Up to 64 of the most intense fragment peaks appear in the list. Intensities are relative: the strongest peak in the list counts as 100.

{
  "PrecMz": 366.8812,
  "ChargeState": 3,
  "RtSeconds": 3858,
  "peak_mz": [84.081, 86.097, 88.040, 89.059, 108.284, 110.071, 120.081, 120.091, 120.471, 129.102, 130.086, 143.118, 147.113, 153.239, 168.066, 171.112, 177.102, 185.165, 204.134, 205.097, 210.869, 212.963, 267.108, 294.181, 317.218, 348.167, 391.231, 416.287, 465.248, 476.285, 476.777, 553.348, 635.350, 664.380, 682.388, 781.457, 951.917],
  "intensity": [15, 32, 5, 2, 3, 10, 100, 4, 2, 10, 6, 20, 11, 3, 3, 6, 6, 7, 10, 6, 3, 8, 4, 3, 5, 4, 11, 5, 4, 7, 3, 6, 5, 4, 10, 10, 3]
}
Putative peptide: FGLVEHVLGK 99%
Modified residues: none
Precursor error: -1.4 ppm
Intensity explained: 84%
Cleavages seen: 9 of 9
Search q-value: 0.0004
Species: Bos taurus
Peak labels: 84.081 imm K-NH3 | 86.097 imm L/I | 110.071 imm H | 120.081 imm F | 129.102 y1-H2O | 130.086 y1-NH3 | 143.118 int. GL-CO | 147.113 y1 | 171.112 int. GL | 177.102 a2 | 204.134 y2 | 205.097 b2 | 267.108 int. EH | 317.218 y3 | 391.231 y7++ | 416.287 y4 | 465.248 int. VEHV | 476.285 y9++ | 553.348 y5 | 664.380 y6-H2O | 682.388 y6 | 781.457 y7

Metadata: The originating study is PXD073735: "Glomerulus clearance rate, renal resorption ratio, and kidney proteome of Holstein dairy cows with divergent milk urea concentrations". Sample origin: Bos taurus. The sample: strain: German Holstein; material: kidney cortex and medulla; medium: total mixed ration, 15% crude protein. The peptides come from proteins digested with trypsin. Acquired on Q Exactive HF.